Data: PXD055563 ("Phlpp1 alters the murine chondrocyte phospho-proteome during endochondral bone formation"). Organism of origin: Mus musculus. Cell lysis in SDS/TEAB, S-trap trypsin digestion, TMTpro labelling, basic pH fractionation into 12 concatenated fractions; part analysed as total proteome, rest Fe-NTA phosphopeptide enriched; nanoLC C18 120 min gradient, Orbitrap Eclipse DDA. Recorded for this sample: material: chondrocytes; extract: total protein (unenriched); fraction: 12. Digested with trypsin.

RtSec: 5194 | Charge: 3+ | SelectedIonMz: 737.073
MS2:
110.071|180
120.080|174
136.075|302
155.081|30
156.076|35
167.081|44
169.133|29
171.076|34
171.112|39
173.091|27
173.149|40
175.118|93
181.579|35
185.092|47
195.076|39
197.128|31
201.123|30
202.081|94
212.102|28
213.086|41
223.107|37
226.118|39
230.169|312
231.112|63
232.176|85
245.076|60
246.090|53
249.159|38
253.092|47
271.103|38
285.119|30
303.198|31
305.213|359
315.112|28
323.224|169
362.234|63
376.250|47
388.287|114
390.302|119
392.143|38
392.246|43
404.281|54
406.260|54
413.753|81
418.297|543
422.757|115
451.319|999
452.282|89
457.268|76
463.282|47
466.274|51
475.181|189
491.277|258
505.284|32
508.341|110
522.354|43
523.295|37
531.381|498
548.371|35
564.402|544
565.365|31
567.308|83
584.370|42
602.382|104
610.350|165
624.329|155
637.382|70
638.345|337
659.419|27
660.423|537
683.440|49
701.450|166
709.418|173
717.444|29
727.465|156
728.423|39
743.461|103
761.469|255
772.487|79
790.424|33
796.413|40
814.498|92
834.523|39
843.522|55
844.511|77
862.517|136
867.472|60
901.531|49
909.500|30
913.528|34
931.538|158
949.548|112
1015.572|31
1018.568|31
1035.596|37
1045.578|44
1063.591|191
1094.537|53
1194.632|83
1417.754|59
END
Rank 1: [+304.2071]-LIETTSNMNSSYIK[+304.2071], 99%
Mods: a TMTpro tag on the N-terminus and a TMTpro tag on K14
Molecular formula: C84[13C]14H163N19[15N]4O31S
Calculated mass: 2208.1957 Da
Bond coverage: 13 of 13
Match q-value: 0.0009
Source protein: Transcriptional regulator ATRX (Atrx, Q61687)
Residues: 360-373
Observed mass: 2208.197 Da
Labelled peaks: y1 at 451.319; y2 at 564.402; b1 at 418.297; b3 at 660.423; b2 at 531.381; whole tag at 305.213; imm(Y) at 136.075; b4 at 761.469; b7 at 1063.591; b6-H2O at 931.538; y3 at 727.465; b5 at 862.517; a1 at 390.302; b6 at 949.548; b4-H2O at 743.461; SN internal at 202.081; y4 at 814.498; b8 at 1194.632; b5-H2O at 844.511; NM internal at 246.090; y5 at 901.531; b7-H2O at 1045.578; a5 at 834.523; a7 at 1035.596; y6 at 1015.572